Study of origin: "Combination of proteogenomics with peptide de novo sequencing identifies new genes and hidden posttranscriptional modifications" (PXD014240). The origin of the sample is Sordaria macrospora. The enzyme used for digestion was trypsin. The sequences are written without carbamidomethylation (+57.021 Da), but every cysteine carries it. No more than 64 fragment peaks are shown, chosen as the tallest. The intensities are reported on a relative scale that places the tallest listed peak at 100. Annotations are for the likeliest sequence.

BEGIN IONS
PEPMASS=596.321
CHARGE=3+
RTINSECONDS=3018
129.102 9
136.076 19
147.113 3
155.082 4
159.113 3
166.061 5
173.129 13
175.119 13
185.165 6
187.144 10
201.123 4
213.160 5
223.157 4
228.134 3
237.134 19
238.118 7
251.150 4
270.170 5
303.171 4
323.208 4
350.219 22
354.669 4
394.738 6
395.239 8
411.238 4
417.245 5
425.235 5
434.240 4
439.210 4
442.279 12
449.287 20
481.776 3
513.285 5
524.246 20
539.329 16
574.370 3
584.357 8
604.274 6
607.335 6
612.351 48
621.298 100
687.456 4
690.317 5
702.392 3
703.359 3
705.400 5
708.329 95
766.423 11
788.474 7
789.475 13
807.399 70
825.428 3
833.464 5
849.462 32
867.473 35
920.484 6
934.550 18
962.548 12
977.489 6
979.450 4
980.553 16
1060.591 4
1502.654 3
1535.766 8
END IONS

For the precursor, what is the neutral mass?
The neutral mass is 1785.941 Da, from (m/z − 1.00728) × 3.

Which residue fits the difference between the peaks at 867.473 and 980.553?
The distance between the peaks is 113.080, which fits the residue mass of leucine or isoleucine (L/I), 113.084.

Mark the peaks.
m/z 136.076: Y immonium
m/z 155.082: internal PG
m/z 175.119: y1
m/z 185.165: internal IV-CO
m/z 213.160: internal IV
m/z 223.157: internal HI-CO
m/z 237.134: b2
m/z 251.150: internal HI
m/z 350.219: b3
m/z 354.669: y6 2+
m/z 425.235: b8-H2O 2+
m/z 434.240: b8 2+
m/z 449.287: b4
m/z 481.776: b9-H2O 2+
m/z 513.285: internal HIVY
m/z 524.246: y4
m/z 584.357: a5
m/z 604.274: y5-NH3
m/z 612.351: b5
m/z 621.298: y5
m/z 690.317: y6-H2O
m/z 708.329: y6
m/z 766.423: b7
m/z 807.399: y7
m/z 849.462: b8-H2O
m/z 867.473: b8
m/z 920.484: y8
m/z 962.548: b9-H2O
m/z 980.553: b9

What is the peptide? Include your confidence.
  VHIVYPGTIVSPGYER (prob. 0.99)

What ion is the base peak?
The peak at m/z 621.298 is the ion y5, which here means the last 5 residues (PGYER), charge 1+.

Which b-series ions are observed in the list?
b2, b3, b4, b5, b7, b8 and b9.